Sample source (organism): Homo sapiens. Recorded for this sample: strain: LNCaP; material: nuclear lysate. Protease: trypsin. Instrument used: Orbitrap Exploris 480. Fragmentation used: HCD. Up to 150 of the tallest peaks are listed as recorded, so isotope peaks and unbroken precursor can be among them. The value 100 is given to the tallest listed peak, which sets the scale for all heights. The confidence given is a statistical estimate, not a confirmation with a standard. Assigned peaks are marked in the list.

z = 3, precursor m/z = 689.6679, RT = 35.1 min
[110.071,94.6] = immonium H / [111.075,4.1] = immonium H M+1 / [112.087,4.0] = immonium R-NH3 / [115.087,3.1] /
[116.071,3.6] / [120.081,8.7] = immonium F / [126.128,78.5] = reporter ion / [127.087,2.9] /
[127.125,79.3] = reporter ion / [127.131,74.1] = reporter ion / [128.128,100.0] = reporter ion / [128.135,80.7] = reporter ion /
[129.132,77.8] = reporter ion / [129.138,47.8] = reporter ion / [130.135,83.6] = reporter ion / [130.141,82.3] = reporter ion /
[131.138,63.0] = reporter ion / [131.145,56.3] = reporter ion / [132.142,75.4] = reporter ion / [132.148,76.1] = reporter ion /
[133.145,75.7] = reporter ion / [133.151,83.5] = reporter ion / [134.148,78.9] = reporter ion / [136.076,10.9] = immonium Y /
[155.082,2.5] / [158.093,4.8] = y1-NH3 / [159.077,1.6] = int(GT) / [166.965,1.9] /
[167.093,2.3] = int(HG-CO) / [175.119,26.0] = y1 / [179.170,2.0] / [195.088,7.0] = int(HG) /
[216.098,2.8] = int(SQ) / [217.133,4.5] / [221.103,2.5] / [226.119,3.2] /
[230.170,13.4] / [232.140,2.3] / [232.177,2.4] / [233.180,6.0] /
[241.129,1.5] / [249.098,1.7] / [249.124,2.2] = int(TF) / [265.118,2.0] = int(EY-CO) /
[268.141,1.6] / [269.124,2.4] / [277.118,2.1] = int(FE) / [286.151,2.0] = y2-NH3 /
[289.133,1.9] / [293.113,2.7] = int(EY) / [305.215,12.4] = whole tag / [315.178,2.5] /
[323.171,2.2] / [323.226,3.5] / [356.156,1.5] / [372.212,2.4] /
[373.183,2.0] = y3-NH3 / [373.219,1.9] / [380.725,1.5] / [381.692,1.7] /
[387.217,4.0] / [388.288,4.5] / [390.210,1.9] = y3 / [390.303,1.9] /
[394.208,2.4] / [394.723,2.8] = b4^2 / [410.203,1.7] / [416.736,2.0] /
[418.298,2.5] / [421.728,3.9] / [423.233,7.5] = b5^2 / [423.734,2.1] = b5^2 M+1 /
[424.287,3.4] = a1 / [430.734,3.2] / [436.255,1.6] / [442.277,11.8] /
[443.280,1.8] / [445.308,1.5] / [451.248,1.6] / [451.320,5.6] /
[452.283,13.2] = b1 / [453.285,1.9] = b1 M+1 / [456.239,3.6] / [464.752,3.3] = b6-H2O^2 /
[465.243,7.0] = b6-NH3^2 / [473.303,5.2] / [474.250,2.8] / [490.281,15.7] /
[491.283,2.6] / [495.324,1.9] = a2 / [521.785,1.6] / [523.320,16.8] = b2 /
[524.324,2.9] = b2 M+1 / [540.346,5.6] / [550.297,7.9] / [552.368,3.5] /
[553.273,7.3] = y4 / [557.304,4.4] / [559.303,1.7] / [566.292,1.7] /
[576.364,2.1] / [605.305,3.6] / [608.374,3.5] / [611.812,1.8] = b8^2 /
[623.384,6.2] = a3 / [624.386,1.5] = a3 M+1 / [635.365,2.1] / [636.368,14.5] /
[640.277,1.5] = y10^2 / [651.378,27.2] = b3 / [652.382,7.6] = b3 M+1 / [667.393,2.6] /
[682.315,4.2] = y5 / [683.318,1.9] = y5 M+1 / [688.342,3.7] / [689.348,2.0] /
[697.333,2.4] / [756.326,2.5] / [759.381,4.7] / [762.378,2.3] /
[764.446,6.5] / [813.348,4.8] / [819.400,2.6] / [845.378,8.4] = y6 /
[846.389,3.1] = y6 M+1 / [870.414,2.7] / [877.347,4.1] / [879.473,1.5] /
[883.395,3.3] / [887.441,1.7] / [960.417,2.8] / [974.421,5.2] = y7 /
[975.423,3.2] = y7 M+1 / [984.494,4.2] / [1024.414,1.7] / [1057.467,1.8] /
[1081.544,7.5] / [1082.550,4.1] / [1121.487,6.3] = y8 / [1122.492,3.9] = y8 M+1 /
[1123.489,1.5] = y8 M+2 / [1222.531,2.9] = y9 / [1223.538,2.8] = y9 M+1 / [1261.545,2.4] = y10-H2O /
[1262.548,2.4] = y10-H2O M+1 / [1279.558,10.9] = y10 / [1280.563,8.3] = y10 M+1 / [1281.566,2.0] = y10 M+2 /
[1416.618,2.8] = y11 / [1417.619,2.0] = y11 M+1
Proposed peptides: {"(tmtpro)-FAQHGTFEYEYSQR": "confident, 99%"}
Modifications: a TMTpro tag on the N-terminus; Elemental formula: C88[13C]7H132N22[15N]2O28; Theoretical neutral mass: 2065.9818 Da; Precursor error: +0.0 ppm; Intensity explained: 85%; Bonds covered: 12 of 13; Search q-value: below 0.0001; From protein: Splicing factor, proline- and glutamine-rich (SFPQ, P23246); Organism: Homo sapiens; Neutral mass: 2065.982 Da; Order taken from the database: S12-Q13